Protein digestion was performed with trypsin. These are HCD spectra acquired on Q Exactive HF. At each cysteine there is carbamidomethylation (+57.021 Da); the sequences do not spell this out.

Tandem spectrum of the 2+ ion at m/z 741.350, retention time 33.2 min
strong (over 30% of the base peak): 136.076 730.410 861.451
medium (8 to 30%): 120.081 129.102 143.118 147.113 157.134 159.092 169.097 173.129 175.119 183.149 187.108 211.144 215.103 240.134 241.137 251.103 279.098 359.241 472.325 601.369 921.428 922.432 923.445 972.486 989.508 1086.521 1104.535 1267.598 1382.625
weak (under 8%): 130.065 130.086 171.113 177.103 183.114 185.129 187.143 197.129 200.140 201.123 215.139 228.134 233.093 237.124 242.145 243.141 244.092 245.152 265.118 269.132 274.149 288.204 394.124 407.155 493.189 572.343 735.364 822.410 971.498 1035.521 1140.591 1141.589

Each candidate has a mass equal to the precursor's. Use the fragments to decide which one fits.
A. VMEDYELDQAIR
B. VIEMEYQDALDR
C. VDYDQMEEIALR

The peptide is VDYDQMEEIALR (C). b and y ions with a match: 4 for A, 2 for B and 13 for C.

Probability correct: 0.99
Peak annotations: 136.076 = imm(Y); 861.451 = y7; 730.410 = y6; 1104.535 = y9; 251.103 = internal-DY-CO; 175.119 = y1; 989.508 = y8; 215.103 = b2; 279.098 = internal-DY; 601.369 = y5; 359.241 = y3; 972.486 = y8-NH3; 1086.521 = y9-H2O; 187.108 = a2; 1267.598 = y10; 472.325 = y4; 1382.625 = y11; 157.134 = internal-IA-CO; 244.092 = internal-DQ; 288.204 = y2; 407.155 = internal-YDQ; 394.124 = internal-DYD; 185.129 = internal-IA; 971.498 = y8-H2O; 493.189 = b4